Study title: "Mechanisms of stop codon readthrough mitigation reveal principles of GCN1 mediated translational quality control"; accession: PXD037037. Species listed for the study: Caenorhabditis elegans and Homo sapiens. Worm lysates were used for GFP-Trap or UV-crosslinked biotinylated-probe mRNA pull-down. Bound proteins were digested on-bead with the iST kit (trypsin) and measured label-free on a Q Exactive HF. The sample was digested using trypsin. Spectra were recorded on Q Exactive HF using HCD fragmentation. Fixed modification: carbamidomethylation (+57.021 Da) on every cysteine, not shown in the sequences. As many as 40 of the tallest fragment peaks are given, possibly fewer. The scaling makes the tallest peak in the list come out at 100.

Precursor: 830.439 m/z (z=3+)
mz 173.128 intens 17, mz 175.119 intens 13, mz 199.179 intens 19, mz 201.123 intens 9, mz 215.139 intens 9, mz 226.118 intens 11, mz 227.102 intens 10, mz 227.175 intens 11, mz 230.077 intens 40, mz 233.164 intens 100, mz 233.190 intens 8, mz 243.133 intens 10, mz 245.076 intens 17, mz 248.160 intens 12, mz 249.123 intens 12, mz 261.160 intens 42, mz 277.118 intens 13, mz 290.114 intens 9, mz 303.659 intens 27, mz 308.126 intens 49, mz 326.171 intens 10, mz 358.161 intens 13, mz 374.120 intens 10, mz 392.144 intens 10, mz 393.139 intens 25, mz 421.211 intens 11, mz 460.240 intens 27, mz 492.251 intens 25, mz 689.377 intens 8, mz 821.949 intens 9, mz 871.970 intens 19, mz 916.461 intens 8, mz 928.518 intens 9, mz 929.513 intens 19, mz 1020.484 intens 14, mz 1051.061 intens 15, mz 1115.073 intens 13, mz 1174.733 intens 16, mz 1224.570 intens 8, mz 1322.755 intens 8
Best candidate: no peptide assigned